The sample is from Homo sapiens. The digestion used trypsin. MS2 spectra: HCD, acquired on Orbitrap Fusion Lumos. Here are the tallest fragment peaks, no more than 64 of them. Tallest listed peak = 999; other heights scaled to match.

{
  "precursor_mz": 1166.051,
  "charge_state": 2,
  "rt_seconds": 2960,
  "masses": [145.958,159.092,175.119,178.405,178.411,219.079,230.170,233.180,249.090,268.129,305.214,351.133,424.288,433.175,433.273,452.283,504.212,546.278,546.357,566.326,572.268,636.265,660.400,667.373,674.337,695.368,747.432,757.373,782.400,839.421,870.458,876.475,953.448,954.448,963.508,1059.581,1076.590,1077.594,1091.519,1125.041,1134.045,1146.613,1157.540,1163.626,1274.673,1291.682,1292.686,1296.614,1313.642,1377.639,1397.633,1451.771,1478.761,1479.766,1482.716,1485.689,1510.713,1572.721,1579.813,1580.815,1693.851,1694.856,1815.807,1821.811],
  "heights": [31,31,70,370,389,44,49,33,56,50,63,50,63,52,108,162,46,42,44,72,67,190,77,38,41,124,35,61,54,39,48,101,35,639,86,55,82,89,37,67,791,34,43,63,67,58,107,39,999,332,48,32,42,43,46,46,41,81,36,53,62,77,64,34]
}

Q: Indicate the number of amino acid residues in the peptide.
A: The peptide is 17 residues long.

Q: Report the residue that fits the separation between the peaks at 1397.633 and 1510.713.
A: For a gap of 113.080, the match is leucine or isoleucine (L/I), with residue mass 113.084.

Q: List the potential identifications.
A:
1) (tmtpro)-FNESGDPSC(cam)VIM(ox)QNWAR 90%

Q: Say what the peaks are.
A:
- 175.119: y1
- 546.278: y4
- 674.337: y5
- 1377.639: y11
- 452.283: b1
- 566.326: b2
- 695.368: b3
- 782.400: b4
- 839.421: b5
- 954.448: b6
- 1397.633: b10
- 1510.713: b11
- 757.373: y6-64
- 870.458: y7-64
- 1313.642: y11-64
- 1485.689: y13-64
- 1572.721: y14-64
- 1815.807: y16-64
- 424.288: a1
- 667.373: a3
- 1482.716: a11
- 1134.045: parent-64^2
- 1157.540: parent-17^2
- 159.092: imm. W
- 305.214: tag ion

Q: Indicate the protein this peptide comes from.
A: Spliceosome associated factor 3, U4/U6 recycling protein (SART3, Q15020), residues 464 to 480.

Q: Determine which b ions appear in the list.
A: b1, b2, b3, b4, b5, b6, b10 and b11.